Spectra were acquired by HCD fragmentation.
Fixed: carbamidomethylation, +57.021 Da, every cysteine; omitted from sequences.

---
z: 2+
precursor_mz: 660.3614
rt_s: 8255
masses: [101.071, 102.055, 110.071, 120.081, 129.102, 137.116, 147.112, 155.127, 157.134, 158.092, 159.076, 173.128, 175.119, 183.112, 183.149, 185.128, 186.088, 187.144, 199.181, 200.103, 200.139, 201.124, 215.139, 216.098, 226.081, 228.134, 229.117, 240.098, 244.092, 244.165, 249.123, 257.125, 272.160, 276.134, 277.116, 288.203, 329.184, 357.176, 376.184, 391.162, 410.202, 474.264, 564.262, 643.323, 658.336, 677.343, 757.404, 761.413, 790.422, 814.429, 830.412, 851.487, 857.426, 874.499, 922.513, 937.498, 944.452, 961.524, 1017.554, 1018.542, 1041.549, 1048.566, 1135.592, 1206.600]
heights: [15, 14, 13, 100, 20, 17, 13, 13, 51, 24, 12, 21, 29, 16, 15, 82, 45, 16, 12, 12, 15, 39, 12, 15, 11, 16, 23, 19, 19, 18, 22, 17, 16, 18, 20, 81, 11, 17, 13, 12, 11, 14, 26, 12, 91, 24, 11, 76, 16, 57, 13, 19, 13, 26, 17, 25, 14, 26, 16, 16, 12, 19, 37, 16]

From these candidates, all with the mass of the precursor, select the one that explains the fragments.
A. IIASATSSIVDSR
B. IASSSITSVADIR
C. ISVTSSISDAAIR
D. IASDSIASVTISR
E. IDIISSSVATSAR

B, that is, IASSSITSVADIR.

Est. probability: 0.99
Ion assignments:
a2: 157.134
y1-NH3: 158.092
y1: 175.119
b2: 185.128
a3: 244.165
b3: 272.160
y2: 288.203
y4: 474.264
y7: 761.413
y8: 874.499
y9: 961.524
y10: 1048.566
y11: 1135.592